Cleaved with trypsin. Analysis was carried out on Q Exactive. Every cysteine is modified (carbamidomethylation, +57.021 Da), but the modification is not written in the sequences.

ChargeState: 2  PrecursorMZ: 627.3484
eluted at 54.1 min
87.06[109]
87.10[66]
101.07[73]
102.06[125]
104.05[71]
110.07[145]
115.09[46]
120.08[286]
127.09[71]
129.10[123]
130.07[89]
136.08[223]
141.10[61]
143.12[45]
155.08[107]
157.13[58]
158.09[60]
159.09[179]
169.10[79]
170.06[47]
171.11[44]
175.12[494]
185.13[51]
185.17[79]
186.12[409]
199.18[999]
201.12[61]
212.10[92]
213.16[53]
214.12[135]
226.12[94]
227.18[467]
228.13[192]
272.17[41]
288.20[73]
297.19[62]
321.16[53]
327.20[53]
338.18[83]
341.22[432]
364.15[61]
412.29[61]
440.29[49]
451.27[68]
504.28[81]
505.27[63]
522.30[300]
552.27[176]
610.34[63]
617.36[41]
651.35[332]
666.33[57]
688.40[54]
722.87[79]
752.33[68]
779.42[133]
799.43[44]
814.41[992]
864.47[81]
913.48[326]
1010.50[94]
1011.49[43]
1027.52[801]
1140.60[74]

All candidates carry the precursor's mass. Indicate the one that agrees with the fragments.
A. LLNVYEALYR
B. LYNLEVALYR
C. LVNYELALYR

LLNVYEALYR, option A. Number of matched b and y ions: 12 for A, 6 for B and 7 for C.

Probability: 99%
Ion assignments:
y1: 175.12
y2: 338.18
y3: 451.27
y4: 522.30
y5: 651.35
y6: 814.41
y7: 913.48
y8: 1027.52
y9: 1140.60
b2: 227.18
b3: 341.22
b4: 440.29
y1-NH3: 158.09
y2-NH3: 321.16
y4-NH3: 505.27
y8-NH3: 1010.50
a2: 199.18
a4: 412.29
int AL-CO: 157.13
int AL: 185.13
int NV-CO: 186.12
int NV: 214.12
int LN: 228.13
int LNV: 327.20
int YEA: 364.15
imm N: 87.06
imm E: 102.06
imm Y: 136.08